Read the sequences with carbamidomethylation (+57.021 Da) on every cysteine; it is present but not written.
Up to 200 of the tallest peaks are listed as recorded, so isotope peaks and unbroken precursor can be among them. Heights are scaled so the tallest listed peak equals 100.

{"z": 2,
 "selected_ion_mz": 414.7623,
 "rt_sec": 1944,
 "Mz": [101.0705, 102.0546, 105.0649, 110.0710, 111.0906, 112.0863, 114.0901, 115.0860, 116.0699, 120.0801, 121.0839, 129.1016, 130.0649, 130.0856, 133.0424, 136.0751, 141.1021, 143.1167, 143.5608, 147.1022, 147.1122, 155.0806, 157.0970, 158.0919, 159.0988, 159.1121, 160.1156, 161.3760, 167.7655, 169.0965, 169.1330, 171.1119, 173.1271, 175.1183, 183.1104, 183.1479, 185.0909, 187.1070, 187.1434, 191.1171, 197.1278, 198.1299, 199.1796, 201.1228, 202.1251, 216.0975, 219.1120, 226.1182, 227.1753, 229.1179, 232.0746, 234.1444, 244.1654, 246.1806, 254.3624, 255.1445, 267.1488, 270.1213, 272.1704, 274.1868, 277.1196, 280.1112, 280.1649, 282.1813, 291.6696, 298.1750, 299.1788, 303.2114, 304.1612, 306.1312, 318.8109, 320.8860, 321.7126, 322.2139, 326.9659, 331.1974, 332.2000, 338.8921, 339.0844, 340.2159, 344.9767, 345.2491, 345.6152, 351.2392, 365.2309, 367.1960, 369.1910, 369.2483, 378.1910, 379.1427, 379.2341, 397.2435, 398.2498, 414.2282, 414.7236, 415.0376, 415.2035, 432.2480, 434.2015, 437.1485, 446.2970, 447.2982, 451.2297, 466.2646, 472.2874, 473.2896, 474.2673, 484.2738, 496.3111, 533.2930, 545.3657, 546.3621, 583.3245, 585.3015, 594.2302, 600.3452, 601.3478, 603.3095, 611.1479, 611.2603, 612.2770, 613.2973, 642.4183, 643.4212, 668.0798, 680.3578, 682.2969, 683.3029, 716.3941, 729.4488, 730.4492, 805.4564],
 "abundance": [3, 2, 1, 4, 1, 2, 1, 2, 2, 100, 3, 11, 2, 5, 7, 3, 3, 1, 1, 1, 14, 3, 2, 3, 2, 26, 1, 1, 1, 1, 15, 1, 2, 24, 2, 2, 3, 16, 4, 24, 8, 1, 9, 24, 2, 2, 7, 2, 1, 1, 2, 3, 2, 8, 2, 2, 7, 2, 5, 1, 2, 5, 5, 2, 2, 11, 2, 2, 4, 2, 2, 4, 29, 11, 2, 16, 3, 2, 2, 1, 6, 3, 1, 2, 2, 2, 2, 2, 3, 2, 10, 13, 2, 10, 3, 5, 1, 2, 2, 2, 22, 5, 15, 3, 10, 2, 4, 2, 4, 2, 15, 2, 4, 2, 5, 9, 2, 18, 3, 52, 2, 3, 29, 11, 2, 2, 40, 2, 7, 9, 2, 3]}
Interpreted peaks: 147.1122 [y(1)]; 246.1806 [y(2)]; 345.2491 [y(3)]; 446.2970 [y(4)]; 545.3657 [y(5)]; 642.4183 [y(6)]; 321.7126 [y(6)++]; 729.4488 [y(7)]; 365.2309 [y(7)++]; 187.1070 [b(2)]; 484.2738 [b(5)]; 129.1016 [y(1)-H2O]; 130.0856 [y(1)-NH3]; 169.0965 [b(2)-H2O]; 466.2646 [b(5)-H2O]; 159.1121 [a(2)]; 280.1649 [int. PVT-H2O]; 298.1750 [int. PVT]; 397.2435 [int. PVTV]; 496.3111 [int. PVTVV]; 160.1156 [a(2) 13C]; 299.1788 [int. PVT 13C]; 322.2139 [y(6)++ 13C]; 398.2498 [int. PVTV 13C]; 447.2982 [y(4) 13C]; 643.4212 [y(6) 13C]; 730.4492 [y(7) 13C]
ID: VSPVTVVK [firm, 99%]
Modified residues: none
Elemental formula: C38H69N9O11
Precursor error: -1.9 ppm
Explained intensity: 30%
Bonds covered: 7 of 7
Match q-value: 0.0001

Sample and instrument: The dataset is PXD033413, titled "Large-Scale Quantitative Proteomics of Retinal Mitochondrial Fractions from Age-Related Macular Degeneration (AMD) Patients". Sample source (organism): Homo sapiens. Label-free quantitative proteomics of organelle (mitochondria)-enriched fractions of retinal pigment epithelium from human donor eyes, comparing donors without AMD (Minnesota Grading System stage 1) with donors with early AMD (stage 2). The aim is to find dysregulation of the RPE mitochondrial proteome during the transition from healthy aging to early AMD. Sample details: material: retinal pigment epithelium, organelle-enriched fraction; clinical group: no AMD (Minnesota Grading System stage 1). Protease: trypsin. The measurements were made on Orbitrap Fusion Lumos.